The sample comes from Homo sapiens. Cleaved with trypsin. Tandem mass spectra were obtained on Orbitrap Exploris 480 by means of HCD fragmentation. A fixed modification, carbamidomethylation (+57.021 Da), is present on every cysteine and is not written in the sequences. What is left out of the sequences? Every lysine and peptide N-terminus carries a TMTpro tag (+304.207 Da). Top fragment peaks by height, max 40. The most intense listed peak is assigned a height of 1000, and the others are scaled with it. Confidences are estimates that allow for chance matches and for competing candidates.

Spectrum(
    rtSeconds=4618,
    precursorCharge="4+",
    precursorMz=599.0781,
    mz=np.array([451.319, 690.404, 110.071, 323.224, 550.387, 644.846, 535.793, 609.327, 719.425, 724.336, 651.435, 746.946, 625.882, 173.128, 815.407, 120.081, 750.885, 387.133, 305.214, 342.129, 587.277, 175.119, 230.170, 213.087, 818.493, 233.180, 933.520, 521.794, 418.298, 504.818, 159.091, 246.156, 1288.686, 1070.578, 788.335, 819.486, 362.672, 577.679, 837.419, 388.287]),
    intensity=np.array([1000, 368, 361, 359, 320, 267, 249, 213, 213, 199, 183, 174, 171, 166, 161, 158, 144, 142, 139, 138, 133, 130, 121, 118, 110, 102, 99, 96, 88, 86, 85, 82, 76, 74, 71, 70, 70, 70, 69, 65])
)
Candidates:
  KQE(me)LEEILHEM(ox)EAR, 85%
Formula: C91[13C]14H175N23[15N]4O33S
Monoisotopic mass: 2392.2917 Da
Cleavages seen: 7 of 13
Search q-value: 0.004
From protein: Myosin-11 (MYH11, P35749)
Protein positions: 917-930
Peak labels: 690.404 [b6^2+], 110.071 [imm(H)], 724.336 [y6-64], 746.946 [b7^2+], 625.882 [b5^2+], 305.214 [tag ion], 587.277 [y5-64], 175.119 [y1], 504.818 [b3^2+], 246.156 [y2], 788.335 [y6], 837.419 [y7-64]